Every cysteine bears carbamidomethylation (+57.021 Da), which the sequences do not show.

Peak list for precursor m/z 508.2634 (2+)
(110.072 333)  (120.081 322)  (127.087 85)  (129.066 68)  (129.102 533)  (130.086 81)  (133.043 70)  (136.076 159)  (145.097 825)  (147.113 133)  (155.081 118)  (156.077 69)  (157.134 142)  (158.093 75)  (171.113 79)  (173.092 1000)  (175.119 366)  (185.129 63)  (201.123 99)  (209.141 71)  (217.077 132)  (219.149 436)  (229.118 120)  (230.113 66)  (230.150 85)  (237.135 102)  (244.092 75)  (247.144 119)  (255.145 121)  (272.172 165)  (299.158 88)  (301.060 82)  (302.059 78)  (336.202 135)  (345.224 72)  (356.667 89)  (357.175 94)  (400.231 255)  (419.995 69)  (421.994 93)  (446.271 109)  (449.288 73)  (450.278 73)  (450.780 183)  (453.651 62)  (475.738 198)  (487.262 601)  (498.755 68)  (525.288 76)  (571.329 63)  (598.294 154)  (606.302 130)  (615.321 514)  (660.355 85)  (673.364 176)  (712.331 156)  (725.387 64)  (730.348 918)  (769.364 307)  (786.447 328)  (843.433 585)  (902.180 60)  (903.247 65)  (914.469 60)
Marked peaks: 175.12 y1 +R, 272.17 y2 +P, 400.23 y4 +GA, 487.26 y5 +S, 615.32 y6 +Q, 730.35 y7 +D, 843.43 y8 +L, 914.47 y9 +A, 173.09 b2 +TA, 158.09 y1-NH3, 255.15 y2-NH3, 299.16 y6-H2O(2+), 712.33 y7-H2O, 155.08 b2-H2O, 145.10 a2, 129.07 internal-GA, 157.13 internal-AL-CO, 185.13 internal-AL, 201.12 internal-LD-CO, 229.12 internal-LD, 244.09 internal-DQ, 357.18 internal-LDQ
Interpretation: TALDQSGAPR
Estimated confidence: 99%
Could also be: nothing close
Chemical formula: C41H70N14O16 | Calculated monoisotopic mass: 1014.5094 Da | Mass error: +2.8 ppm | Matched intensity: 53% | Protein match: Uncharacterized protein (A0A0F7SFC8) | Location: 96-105 | Taxon: Phaffia rhodozyma | Precursor neutral mass: 1014.512 Da

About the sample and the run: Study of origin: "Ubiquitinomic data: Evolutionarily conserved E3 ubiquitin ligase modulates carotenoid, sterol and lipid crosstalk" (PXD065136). organism=Phaffia rhodozyma. Experimental condition: strain: CBS 6938; material: cells; time: 12 h culture; extract: K-ε-GG ubiquitin remnant peptide enrichment. The sample was digested using trypsin. Instrument = Q Exactive HF-X; fragmentation = HCD.